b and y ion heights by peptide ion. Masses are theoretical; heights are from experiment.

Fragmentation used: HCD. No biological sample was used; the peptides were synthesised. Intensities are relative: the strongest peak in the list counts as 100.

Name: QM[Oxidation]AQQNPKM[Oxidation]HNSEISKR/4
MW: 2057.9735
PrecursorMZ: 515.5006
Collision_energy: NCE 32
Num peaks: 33
175.119 31 y1
195.627 2 y3^2+
252.169 8 y4^2+
276.101 10 b2
303.214 7 y2
316.690 2 y5^2+
347.138 14 b3
360.206 12 y6^2+
373.185 2 y9^3+
390.246 54 y3
415.884 1 y10^3+
417.227 22 y7^2+
447.533 1 b11^3+
448.235 25 y11^3+
485.757 11 y8^2+
486.249 16 y12^3+
503.330 67 y4
519.558 1 b13^3+
528.935 17 y13^3+
559.275 22 y9^2+
571.621 17 y14^3+
595.300 100 y15^3+
613.774 2 b10^2+
623.322 16 y10^2+
632.373 47 y5
644.312 5 y16^3+
671.848 51 y11^2+
717.298 1 b6
719.405 63 y6
728.870 16 y12^2+
792.899 14 y13^2+
833.448 19 y7
970.506 5 y8

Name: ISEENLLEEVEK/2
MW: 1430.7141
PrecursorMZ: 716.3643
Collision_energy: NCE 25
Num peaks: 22
147.113 24 y1
201.123 43 b2
276.155 32 y2
330.166 9 b3
375.224 22 y3
459.209 12 b4
504.266 32 y4
573.251 21 b5
616.306 17 y10^2+
633.309 57 y5
659.822 13 y11^2+
686.336 21 b6
746.393 100 y6
799.420 9 b7
859.477 33 y7
928.462 4 b8
973.520 52 y8
1057.505 12 b9
1102.563 41 y9
1156.573 7 b10
1231.605 42 y10
1318.637 66 y11

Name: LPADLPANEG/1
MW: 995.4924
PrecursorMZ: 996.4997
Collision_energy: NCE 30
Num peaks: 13
211.144 6 b2
282.181 4 b3
319.125 12 y3
390.162 3 y4
397.208 74 b4
487.215 100 y5
510.292 29 b5
600.299 10 y6
607.345 3 b6
678.382 5 b7
792.425 4 b8
883.416 6 y9
921.468 5 b9

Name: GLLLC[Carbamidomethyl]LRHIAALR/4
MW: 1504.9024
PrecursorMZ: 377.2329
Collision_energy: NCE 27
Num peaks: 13
171.113 8 b2
175.119 6 y1
359.240 6 y3
370.550 5 y9^3+
383.230 5 b10^3+
408.245 19 y10^3+
418.764 5 y7^2+
430.277 22 y4
445.940 32 y11^3+
475.306 14 y8^2+
543.361 5 y5
555.322 100 y9^2+
611.864 53 y10^2+

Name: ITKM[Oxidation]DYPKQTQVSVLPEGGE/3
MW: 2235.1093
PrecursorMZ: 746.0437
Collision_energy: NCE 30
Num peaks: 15
148.060 30 y1
205.082 20 y2
215.139 4 b2
262.103 17 y3
391.146 5 y4
488.199 100 y5
601.283 15 y6
605.296 4 b5
675.840 5 b11^2+
725.374 5 b12^2+
768.360 18 b6
768.890 12 b13^2+
816.417 4 y15^2+
818.424 20 b14^2+
874.966 18 b15^2+

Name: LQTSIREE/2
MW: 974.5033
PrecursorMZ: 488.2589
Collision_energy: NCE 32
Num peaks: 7
242.150 18 b2
343.198 1 b3
433.204 8 y3
546.288 6 y4
633.320 21 y5
734.368 100 y6
862.427 11 y7

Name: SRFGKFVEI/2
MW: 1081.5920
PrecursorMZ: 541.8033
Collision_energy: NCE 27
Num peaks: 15
132.102 14 y1
244.140 23 b2
261.145 24 y2
360.213 7 y3
362.200 19 b6^2+
391.209 3 b3
411.735 53 b7^2+
448.230 8 b4
476.256 91 b8^2+
507.281 3 y4
576.325 43 b5
723.394 41 b6
822.462 100 b7
839.466 5 y7
951.505 18 b8

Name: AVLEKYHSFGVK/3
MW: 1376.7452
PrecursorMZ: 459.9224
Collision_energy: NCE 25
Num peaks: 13
147.113 3 y1
171.113 15 b2
284.197 1 b3
450.271 2 y4
483.264 10 y8^2+
537.303 5 y5
547.785 15 y9^2+
566.793 1 b10^2+
604.327 100 y10^2+
653.861 8 y11^2+
674.362 4 y6
837.425 6 y7
965.520 3 y8

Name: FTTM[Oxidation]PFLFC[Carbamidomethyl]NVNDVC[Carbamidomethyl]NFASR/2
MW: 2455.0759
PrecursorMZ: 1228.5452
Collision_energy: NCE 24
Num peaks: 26
175.119 15 y1
262.151 30 y2
333.188 43 y3
350.171 10 b3
480.257 15 y4
497.206 45 b4
594.299 16 y5
741.328 12 b6
754.330 49 y6
853.398 28 y7
854.412 37 b7
968.425 21 y8
980.446 100 y16^2+
1001.480 18 b8
1053.963 19 y17^2+
1082.468 58 y9
1104.487 13 y18^2+
1181.537 16 y10
1295.580 27 y11
1374.622 15 b11
1455.610 64 y12
1602.679 82 y13
1603.692 70 b13
1702.760 7 b14
1715.763 33 y14
1959.884 45 y16

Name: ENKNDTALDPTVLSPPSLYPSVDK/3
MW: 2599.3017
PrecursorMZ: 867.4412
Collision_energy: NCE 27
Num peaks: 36
147.113 5 y1
244.093 2 b2
262.140 4 y2
361.208 1 y3
448.240 2 y4
501.230 3 b9^2+
503.266 11 y9^2+
545.293 27 y5
549.757 1 b10^2+
551.793 100 y10^2+
595.309 8 y11^2+
600.281 5 b11^2+
601.258 1 b5
649.815 6 b12^2+
702.305 3 b6
706.357 4 b13^2+
708.356 9 y6
749.873 6 b14^2+
773.342 4 b7
798.399 2 b15^2+
800.435 4 y15^2+
821.440 3 y7
857.949 2 y16^2+
886.427 8 b8
908.472 7 y8
1001.453 23 b9
1005.525 25 y9
1028.515 1 b19^2+
1098.506 1 b10
1102.578 97 y10
1189.610 39 y11
1199.554 5 b11
1298.622 7 b12
1302.694 17 y12
1411.706 5 b13
1498.738 7 b14

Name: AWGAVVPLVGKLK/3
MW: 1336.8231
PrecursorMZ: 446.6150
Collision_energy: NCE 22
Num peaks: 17
258.124 36 b2
272.694 1 y5^2+
315.145 4 b3
377.763 24 y7^2+
386.182 2 b4
427.297 8 y8^2+
445.313 7 y4
476.831 5 y9^2+
485.251 6 b5
512.350 4 y10^2+
540.861 100 y11^2+
544.382 9 y5
584.319 5 b6
633.900 6 y12^2+
657.466 3 y6
754.519 36 y7
853.587 3 y8

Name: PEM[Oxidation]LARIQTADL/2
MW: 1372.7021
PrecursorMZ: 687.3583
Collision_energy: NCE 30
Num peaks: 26
132.102 12 y1
227.103 56 b2
247.129 40 y2
318.166 7 y3
357.684 5 b6^2+
374.138 100 b3
414.226 5 b7^2+
419.214 11 y4
478.255 36 b8^2+
487.222 41 b4
528.779 39 b9^2+
547.272 12 y5
558.259 55 b5
564.298 29 b10^2+
621.811 100 b11^2+
714.360 14 b6
816.457 11 y7
827.444 11 b7
887.495 27 y8
955.503 27 b8
1000.579 26 y9
1056.551 9 b9
1127.588 14 b10
1147.614 29 y10
1242.615 6 b11
1276.657 11 y11

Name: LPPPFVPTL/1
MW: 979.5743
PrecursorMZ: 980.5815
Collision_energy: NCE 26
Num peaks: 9
211.144 7 b2
308.197 5 b3
330.202 5 y3
552.318 4 b5
651.386 100 b6
673.392 3 y6
748.439 3 b7
770.445 68 y7
867.497 36 y8

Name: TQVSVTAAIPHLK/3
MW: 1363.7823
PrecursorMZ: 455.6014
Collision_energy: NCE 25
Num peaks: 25
147.113 3 y1
230.114 31 b2
247.658 9 y4^2+
260.197 4 y2
304.200 4 y5^2+
329.182 7 b3
339.719 2 y6^2+
375.237 4 y7^2+
397.256 5 y3
416.214 3 b4
425.761 7 y8^2+
475.295 4 y9^2+
494.309 100 y4
515.282 3 b5
518.811 7 y10^2+
568.345 12 y11^2+
607.393 14 y5
616.330 3 b6
678.430 25 y6
687.367 6 b7
749.467 17 y7
758.404 7 b8
850.515 13 y8
949.583 2 y9
1036.615 2 y10